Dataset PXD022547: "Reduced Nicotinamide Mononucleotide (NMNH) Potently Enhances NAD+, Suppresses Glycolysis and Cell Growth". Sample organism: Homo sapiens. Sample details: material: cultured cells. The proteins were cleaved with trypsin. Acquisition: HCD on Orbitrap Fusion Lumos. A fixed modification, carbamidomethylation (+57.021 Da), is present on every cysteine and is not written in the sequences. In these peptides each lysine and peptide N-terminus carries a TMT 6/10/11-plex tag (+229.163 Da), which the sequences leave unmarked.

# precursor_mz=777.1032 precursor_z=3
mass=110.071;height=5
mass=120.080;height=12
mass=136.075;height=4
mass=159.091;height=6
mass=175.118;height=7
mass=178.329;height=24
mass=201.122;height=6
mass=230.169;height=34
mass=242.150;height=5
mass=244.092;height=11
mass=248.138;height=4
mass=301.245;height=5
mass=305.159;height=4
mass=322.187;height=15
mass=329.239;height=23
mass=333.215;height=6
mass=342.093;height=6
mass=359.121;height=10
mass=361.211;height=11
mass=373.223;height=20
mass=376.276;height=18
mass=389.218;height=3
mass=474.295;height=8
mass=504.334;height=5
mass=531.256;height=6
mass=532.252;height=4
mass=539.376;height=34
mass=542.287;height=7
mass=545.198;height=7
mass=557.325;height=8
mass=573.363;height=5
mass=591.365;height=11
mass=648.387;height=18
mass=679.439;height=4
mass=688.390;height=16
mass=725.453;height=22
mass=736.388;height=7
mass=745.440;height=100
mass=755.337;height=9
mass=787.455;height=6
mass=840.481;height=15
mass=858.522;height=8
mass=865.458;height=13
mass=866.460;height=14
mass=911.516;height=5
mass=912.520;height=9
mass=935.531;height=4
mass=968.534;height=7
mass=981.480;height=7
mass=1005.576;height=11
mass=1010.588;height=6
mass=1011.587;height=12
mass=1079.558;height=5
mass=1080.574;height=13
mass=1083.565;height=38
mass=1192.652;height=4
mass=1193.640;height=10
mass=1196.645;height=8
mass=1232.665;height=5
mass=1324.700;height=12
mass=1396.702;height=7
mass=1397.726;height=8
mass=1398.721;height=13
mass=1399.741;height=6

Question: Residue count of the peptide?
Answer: Number of residues: 16.

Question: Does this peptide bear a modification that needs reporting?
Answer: No, nothing to report.

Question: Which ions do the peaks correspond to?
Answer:
- 376.276: y1 +K
- 504.334: y2 +Q
- 591.365: y3 +S
- 648.387: y4 +G
- 745.440: y5 +P
- 373.223: y5(2+)
- 858.522: y6 +L
- 329.239: b1 +V
- 539.376: b3 +PI
- 725.453: b4 +W
- 840.481: b5 +D
- 968.534: b6 +Q
- 1083.565: b7 +D
- 1196.645: b8 +I
- 1324.700: b9 +Q
- 301.245: a1
- 242.150: int IQ
- 244.092: int DQ
- 359.121: int DQD
- 389.218: int IQF
- 545.198: int WDQD
- 755.337: int PIWDQD
- 120.080: immonium F
- 159.091: immonium W
- 230.169: intact tag

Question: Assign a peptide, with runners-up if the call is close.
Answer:
#1 VPIWDQDIQFLPGSQK (confident)

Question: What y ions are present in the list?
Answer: y1, y2, y3, y4, y5 and y6.

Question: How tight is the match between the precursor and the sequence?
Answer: Taking 777.1034 as the calculated m/z, the error equals -0.3 ppm.